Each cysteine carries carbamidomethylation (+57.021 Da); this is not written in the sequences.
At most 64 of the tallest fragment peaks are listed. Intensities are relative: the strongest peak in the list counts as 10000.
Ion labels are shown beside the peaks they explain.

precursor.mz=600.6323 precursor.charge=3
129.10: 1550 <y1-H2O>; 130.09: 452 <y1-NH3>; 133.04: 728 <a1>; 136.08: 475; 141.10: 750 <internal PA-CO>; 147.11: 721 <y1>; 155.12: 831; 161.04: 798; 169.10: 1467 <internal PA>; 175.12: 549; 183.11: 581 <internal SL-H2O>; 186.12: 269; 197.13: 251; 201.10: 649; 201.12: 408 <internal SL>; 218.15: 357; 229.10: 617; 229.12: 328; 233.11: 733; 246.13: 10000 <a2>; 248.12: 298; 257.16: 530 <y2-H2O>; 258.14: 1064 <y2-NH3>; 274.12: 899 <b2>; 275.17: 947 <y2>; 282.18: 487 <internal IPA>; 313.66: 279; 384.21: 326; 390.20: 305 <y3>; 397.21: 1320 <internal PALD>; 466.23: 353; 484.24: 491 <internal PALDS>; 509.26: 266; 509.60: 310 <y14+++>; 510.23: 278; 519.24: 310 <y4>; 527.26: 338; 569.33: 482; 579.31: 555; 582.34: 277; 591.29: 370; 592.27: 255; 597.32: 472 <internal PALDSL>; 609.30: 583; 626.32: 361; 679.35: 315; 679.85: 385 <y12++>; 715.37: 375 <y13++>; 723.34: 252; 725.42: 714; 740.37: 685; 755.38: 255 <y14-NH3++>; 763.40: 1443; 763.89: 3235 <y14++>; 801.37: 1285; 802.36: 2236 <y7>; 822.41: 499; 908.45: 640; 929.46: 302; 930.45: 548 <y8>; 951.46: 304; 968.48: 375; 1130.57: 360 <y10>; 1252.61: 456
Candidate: CIPALDSLKPAN[Deamidated]EDQK (highly likely, 95%)
PTMs: deamidation on N12 | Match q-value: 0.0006 | Protein: 60 kDa heat shock protein, mitochondrial (Hspd1, P63038) | Protein positions: 447-462 | Protein's organism: Mus musculus | Neutral mass: 1798.875 Da

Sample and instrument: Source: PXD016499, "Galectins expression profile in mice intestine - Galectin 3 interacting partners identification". This one is from Mus musculus. Sample details: strain: C57BL/6; material: jejunum enterocytes. Digested with trypsin. Ion dissociation was performed by HCD.